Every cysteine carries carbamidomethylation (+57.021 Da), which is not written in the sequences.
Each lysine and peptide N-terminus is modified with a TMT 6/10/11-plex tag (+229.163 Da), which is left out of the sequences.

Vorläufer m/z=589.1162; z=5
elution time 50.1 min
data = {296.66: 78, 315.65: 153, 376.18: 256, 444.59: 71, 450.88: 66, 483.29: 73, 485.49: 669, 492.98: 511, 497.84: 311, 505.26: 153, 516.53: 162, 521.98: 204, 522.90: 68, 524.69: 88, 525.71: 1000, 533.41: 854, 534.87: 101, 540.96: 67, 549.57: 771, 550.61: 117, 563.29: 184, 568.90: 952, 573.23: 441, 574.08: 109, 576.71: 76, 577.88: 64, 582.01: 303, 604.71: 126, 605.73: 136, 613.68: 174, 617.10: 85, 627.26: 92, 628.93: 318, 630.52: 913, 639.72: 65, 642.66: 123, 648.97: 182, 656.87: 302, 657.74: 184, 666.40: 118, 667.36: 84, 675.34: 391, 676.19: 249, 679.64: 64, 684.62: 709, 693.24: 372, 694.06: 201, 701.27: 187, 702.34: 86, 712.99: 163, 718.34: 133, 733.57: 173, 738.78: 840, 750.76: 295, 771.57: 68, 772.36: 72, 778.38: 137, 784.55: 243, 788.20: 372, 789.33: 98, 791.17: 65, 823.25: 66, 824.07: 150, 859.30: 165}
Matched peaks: 376.18 = y1 +K | 505.26 = y2 +E | 296.66 = y3 2+ +S | 693.24 = y4 +T | 648.97 = y9 2+ | 684.62 = y10 2+ +A | 656.87 = b9 2+ | 738.78 = b10 2+ +Y | 788.20 = b11 2+ +V | 859.30 = b13 2+ +AA | 694.06 = y4 13C
Peptide matches:
#1 DQYLGHLQQYVAAYQQLTSEK (prob. 99%)
Modifications: only the fixed ones
Elemental formula: C127[13C]8H207N31[15N]2O40
Precursor mass error: +2.0 ppm
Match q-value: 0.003
Observed mass: 2940.545 Da

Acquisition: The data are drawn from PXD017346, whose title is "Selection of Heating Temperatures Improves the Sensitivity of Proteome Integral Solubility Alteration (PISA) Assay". The sample analysed here came from Homo sapiens. Conditions of this sample: material: cell line lysate. The protease here was trypsin. Spectra from Orbitrap Fusion, fragmentation method CID. The fragment scans are low resolution (about ±0.5 m/z).